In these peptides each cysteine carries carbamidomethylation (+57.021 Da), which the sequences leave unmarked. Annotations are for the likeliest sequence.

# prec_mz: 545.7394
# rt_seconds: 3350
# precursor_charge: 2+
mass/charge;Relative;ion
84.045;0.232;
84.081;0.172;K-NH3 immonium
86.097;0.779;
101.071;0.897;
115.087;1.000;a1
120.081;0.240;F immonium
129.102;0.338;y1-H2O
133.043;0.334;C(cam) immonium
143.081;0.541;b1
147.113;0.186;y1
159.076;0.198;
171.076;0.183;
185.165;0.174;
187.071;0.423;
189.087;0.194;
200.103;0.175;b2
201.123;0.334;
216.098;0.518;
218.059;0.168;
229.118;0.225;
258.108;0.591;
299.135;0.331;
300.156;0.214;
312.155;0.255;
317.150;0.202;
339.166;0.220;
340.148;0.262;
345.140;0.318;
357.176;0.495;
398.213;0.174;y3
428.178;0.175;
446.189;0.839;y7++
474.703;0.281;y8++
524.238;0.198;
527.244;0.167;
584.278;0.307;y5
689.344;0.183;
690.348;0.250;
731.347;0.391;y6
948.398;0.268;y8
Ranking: {"[+43.0058]-VGCFADNHK": "likely, 80%", "other": "long shot, 20%"}
Precursor neutral mass: 1089.464 Da

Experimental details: Taxon: Nematostella vectensis. The enzyme used for digestion was trypsin. These are HCD spectra acquired on Q Exactive.